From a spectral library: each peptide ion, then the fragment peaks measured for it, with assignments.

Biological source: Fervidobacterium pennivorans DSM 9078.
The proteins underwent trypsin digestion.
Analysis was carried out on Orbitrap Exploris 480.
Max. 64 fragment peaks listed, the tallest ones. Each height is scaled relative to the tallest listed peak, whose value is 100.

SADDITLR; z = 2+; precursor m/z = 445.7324
129.102 | 100
131.081 | 82 (a2)
732.388 | 55 (y6)
359.028 | 44
159.076 | 33 (b2)
200.139 | 30
136.076 | 30
175.119 | 29 (y1)
120.081 | 27
502.335 | 23 (y4)
661.371 | 22
617.361 | 21 (y5)
389.249 | 18 (y3)
147.113 | 17
664.303 | 16
187.144 | 14
275.208 | 14
761.398 | 13
199.180 | 13
341.018 | 12
149.045 | 11
215.140 | 11
598.334 | 10
272.172 | 10
183.113 | 10
130.086 | 9
660.365 | 9
167.056 | 9
532.329 | 7
484.325 | 7 (y4-H2O)
777.391 | 6
173.129 | 6
158.092 | 6 (y1-NH3)
549.276 | 6
803.427 | 6 (y7)
201.123 | 6
308.171 | 6
778.404 | 6
155.118 | 6
288.203 | 5 (y2)
228.135 | 5
197.128 | 5
784.436 | 5
531.326 | 5
143.118 | 5
156.077 | 5
186.123 | 5
235.144 | 5
506.298 | 4
677.362 | 4
274.102 | 4 (b3)
195.087 | 4
261.158 | 4
218.149 | 4
643.359 | 4
141.102 | 4
671.406 | 4
142.122 | 4
232.141 | 4
226.120 | 4
428.249 | 4
271.176 | 4 (y2-NH3)
578.298 | 3
257.198 | 3
Confidence: 99%